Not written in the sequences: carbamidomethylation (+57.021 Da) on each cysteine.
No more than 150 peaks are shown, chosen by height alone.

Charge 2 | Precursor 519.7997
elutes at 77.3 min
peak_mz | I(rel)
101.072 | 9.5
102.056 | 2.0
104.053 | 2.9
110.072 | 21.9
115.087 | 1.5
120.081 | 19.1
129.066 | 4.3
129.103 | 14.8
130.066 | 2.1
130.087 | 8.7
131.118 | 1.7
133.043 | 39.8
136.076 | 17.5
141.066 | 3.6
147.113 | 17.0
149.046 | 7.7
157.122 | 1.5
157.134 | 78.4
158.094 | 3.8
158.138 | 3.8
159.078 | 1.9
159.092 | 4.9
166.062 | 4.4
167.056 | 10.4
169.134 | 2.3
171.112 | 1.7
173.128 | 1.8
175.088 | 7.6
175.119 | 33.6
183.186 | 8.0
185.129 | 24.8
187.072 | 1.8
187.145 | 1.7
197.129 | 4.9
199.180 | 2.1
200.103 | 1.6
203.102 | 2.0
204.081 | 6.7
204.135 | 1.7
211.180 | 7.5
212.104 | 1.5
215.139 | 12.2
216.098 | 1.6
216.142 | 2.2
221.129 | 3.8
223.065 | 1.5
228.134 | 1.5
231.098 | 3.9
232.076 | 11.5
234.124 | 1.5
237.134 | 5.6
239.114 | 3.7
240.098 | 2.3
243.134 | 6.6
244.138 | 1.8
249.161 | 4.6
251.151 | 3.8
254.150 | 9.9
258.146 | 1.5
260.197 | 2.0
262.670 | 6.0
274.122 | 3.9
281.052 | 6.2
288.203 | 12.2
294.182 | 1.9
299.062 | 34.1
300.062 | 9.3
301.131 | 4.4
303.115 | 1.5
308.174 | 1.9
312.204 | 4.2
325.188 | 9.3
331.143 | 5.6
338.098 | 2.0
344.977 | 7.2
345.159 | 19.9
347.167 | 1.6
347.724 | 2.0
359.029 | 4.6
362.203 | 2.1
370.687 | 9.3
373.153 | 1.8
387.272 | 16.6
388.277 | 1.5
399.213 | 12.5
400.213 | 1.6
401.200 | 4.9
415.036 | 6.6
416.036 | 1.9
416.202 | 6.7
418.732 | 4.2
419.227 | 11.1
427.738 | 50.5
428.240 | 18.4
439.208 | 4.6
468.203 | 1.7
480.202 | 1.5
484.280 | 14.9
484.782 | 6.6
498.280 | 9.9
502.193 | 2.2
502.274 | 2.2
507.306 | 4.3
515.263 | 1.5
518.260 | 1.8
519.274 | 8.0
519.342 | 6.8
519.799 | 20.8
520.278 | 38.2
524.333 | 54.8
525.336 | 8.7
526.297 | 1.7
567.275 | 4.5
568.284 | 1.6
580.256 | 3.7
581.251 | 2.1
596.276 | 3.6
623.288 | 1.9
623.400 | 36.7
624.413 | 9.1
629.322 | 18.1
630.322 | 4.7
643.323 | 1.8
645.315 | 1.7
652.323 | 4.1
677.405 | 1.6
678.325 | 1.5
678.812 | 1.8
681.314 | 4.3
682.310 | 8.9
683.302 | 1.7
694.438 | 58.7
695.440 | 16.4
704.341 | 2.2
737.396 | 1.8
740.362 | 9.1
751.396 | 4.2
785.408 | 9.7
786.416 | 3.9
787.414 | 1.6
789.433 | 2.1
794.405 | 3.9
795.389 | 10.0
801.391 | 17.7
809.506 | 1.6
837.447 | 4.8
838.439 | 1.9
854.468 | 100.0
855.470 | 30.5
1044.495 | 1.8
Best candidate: ALCAVHVIR - 99%
Modified residues: only the fixed ones; Elemental formula: C45H79N15O11S; Theoretical neutral mass: 1037.5804 Da; Error: +4.3 ppm; Explained intensity: 57%; Precursor neutral mass: 1037.585 Da; Termini: one end was not made by the enzyme; Stretches of unproven order: none
Matched peaks: y1 (175.119), y2 (288.203), y3 (387.272), y4 (524.333), y4++ (262.670), y5 (623.400), y5++ (312.204), y6 (694.438), y6++ (347.724), y7 (854.468), y7++ (427.738), y8++ (484.280), b2 (185.129), b3 (345.159), b4 (416.202), b5 (515.263), b6 (652.323), b7 (751.396), y1-NH3 (158.094), y4-NH3 (507.306), y6-NH3 (677.405), y7-NH3 (837.447), y7-NH3++ (419.227), a2 (157.134), precursor++ (519.799), internal AV (171.112), internal CA-CO (204.081), internal CA (232.076), internal VH (237.134), internal LC (274.122), internal AVH (308.174), internal CAV (331.143), internal CAVH (468.203), immonium H (110.072), immonium C(cam) (133.043), a2 iso1 (158.138), y3 iso1 (388.277), y7++ iso1 (428.240), y8++ iso1 (484.782), y4 iso1 (525.336), y6 iso1 (695.440), y7 iso1 (855.470)

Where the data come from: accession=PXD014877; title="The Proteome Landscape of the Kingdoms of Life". Sample conditions: organism: Gallus gallus; fraction: high-pH fraction 7. Cleavage enzyme: trypsin. MS instrument: Q Exactive | fragmentation: HCD.